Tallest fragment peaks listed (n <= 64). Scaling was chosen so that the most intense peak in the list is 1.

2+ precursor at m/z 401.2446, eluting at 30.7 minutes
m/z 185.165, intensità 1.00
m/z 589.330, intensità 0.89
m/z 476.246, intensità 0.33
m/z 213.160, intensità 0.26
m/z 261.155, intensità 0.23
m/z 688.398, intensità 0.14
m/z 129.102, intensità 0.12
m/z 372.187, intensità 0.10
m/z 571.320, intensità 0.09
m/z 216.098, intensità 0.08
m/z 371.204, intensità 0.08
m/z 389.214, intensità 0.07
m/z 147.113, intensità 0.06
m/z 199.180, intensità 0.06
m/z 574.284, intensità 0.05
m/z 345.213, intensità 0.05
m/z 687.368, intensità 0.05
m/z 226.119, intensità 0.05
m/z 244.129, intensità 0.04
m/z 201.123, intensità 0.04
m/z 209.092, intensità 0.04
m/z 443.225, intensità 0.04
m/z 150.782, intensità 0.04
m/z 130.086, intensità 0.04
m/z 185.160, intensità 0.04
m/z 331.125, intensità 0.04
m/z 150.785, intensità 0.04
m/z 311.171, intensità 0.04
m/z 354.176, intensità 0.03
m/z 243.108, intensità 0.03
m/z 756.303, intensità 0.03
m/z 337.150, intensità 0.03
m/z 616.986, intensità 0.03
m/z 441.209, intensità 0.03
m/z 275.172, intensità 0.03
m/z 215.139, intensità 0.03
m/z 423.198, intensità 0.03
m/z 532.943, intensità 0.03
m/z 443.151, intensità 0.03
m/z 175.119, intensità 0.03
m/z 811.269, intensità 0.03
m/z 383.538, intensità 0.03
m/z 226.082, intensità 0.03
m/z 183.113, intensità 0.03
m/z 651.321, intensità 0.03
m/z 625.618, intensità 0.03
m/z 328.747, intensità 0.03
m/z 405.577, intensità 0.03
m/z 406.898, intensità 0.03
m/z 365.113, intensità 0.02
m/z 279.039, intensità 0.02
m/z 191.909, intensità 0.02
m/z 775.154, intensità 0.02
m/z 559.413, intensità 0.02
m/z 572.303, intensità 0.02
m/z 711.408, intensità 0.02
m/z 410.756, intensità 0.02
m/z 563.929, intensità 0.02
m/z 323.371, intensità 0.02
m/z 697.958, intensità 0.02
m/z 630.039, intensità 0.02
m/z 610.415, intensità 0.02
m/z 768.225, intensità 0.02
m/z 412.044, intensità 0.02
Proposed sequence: LVLSQNK [99%]
PTMs: none
Elemental formula: C35H64N10O11
Calculated mass: 800.4756 Da
Mass error: -1.2 ppm
Matched intensity: 73%
Backbone bonds with an ion: 6 of 6
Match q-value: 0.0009
From protein: Clathrin heavy chain (CHLRE_02g101400v5, A0A2K3E2B8)
Taxon: Chlamydomonas reinhardtii
Neutral mass: 800.475 Da
Fragment annotation: 129.102 y1-H2O | 130.086 y1-NH3 | 147.113 y1 | 183.113 int. LS-H2O | 185.165 a2 | 201.123 int. LS | 213.160 b2 | 216.098 int. SQ | 243.108 int. QN | 244.129 y2-NH3 | 261.155 y2 | 371.204 y3-H2O | 372.187 y3-NH3 | 389.214 y3 | 443.225 int. LSQN | 476.246 y4 | 571.320 y5-H2O | 572.303 y5-NH3 | 589.330 y5 | 688.398 y6

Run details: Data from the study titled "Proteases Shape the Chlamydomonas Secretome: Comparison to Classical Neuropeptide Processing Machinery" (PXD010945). Sample organism: Chlamydomonas reinhardtii. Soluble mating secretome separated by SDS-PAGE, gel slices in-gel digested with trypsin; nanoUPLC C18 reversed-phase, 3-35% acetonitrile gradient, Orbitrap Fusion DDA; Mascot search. Recorded for this sample: material: soluble secretome of mating gametes; extract: SDS-PAGE gel slice, tryptic digest. Protease used: trypsin. Instrument used: Orbitrap Fusion.